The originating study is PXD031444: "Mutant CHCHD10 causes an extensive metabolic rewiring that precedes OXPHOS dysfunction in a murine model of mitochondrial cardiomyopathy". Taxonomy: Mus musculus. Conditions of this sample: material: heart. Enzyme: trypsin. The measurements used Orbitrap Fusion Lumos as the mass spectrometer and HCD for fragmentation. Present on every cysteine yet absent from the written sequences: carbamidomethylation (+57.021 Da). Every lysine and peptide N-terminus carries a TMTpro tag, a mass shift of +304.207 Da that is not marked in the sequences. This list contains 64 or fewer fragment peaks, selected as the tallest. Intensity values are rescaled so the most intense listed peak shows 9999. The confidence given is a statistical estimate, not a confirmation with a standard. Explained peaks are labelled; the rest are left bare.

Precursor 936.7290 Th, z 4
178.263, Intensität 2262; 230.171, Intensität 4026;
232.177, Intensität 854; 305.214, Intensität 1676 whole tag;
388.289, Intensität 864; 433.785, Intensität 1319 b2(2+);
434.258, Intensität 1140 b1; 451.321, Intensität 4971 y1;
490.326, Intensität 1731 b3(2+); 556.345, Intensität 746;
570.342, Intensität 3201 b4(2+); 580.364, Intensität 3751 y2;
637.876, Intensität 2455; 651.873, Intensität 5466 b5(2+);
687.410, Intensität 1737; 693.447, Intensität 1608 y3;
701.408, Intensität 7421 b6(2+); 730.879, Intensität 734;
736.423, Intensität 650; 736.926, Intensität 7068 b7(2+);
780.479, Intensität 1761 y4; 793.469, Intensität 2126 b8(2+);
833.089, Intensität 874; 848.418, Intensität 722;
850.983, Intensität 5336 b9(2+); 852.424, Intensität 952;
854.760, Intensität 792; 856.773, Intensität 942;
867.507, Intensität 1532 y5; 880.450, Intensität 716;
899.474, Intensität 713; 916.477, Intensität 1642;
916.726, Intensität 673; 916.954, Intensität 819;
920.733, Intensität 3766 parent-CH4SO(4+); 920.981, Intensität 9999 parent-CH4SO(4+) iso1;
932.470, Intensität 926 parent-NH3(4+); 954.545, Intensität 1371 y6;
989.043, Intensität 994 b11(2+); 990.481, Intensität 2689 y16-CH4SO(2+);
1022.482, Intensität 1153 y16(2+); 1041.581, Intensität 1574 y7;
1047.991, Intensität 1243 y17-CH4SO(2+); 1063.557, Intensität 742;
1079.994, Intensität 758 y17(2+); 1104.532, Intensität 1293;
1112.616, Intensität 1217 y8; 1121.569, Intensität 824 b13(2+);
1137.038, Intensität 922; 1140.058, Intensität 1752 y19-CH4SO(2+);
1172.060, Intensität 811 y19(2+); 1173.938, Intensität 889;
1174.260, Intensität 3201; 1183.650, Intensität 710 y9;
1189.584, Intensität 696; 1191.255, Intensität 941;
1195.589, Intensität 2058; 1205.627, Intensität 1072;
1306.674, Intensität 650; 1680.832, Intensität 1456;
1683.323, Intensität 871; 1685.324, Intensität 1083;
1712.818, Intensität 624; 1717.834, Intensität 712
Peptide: EKLCYVALDFENEM[Oxidation]ATAASSSSLEK with a sodium ion in place of a proton (+21.982 Da); the site is not settled (0.90)
Precursor neutral mass: 3742.887 Da